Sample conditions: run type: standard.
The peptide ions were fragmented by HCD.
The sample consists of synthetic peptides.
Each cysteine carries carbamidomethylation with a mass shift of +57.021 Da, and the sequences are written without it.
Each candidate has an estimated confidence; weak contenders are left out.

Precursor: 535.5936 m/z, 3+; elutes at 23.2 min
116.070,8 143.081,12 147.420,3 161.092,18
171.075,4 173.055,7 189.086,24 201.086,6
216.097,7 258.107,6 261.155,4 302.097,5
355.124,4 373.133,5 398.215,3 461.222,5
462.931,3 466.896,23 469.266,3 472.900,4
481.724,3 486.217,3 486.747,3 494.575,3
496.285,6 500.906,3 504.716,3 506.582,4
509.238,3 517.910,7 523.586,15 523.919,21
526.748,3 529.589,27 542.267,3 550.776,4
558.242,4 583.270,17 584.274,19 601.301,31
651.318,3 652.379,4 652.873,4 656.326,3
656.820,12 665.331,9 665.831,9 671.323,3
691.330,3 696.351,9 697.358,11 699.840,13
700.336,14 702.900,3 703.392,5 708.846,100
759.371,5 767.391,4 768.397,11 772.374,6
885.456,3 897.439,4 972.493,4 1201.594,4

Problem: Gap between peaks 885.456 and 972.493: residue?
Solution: The spacing of 87.037 matches serine (S), whose residue mass is 87.032.

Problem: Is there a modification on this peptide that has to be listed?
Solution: No, none to report.

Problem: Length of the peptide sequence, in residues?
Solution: 14 residues long.

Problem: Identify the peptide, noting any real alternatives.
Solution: STSQTQSLTICHNK
P(correct): 99%
Next best: none

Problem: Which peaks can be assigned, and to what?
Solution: a2 (161.092), b2-H2O (171.075), b2 (189.086), int(SQ) (216.097), b3-H2O (258.107), y2 (261.155), y3 (398.215), y12+++ (472.900), y8++ (486.747), y13+++ (506.582), p-H2O+++ (529.589), y9-NH3++ (542.267), y9++ (550.776), y4 (558.242), y10++ (601.301), y11-H2O++ (656.326), y11-NH3++ (656.820), y11++ (665.331), y11++ 13C (665.831), y5 (671.323), y12-H2O++ (699.840), y12-NH3++ (700.336), y12++ (708.846), y13++ (759.371), y6 (772.374), y7 (885.456), y8 (972.493), y10 (1201.594)